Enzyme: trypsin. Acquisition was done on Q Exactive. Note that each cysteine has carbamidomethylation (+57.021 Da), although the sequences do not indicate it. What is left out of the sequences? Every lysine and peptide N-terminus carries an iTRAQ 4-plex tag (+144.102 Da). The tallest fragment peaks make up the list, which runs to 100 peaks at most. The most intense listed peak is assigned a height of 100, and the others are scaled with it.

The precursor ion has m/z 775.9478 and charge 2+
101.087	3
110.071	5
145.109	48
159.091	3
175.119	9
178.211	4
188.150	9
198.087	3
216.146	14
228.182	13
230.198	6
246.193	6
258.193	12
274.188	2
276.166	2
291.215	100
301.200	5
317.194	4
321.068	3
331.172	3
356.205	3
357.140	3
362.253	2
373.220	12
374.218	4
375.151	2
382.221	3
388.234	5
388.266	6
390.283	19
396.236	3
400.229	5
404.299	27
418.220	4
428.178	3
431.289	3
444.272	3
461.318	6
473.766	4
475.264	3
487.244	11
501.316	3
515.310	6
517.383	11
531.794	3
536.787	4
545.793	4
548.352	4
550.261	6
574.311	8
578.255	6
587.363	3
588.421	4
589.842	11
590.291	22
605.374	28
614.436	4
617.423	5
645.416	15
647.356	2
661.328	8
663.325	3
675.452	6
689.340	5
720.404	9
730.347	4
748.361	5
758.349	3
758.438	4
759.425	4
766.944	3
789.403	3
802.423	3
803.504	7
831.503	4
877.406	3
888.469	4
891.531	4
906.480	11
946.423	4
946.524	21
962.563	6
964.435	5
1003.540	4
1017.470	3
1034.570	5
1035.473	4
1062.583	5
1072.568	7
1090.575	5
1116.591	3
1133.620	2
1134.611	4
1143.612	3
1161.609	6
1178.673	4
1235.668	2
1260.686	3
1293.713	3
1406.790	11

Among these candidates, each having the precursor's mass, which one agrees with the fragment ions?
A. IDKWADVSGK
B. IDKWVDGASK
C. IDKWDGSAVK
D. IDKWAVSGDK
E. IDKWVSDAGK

C fits best. Per candidate, the matched b and y ions number 12 for A, 12 for B, 22 for C, 12 for D and 12 for E.

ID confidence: firm
Ions assigned: 291.215 -> y1, 145.109 -> cleaved tag, 605.374 -> y5, 946.524 -> b5, 390.283 -> y2, 645.416 -> b3, 373.220 -> b2, 258.193 -> b1, 589.842 -> y8^2+, 906.480 -> y7, 720.404 -> y6, 574.311 -> int(DKW), 1072.568 -> b7-H2O, 803.504 -> a4, 1161.609 -> b8, 230.198 -> a1, 461.318 -> y3, 1090.575 -> b7, 689.340 -> int(DKWD), 617.423 -> a3, 388.234 -> int(DK), 1062.583 -> a7, 548.352 -> y4, 536.787 -> b7-H2O^2+, 1178.673 -> y8, 831.503 -> b4, 1003.540 -> b6, 545.793 -> b7^2+, 473.766 -> b5^2+, 888.469 -> y7-H2O, 1260.686 -> b9, 1143.612 -> b8-H2O, 766.944 -> precursor-H2O^2+, 587.363 -> y5-H2O, 159.091 -> W immonium, 1293.713 -> y9, 274.188 -> y1-NH3, 1133.620 -> a8, 647.356 -> y9^2+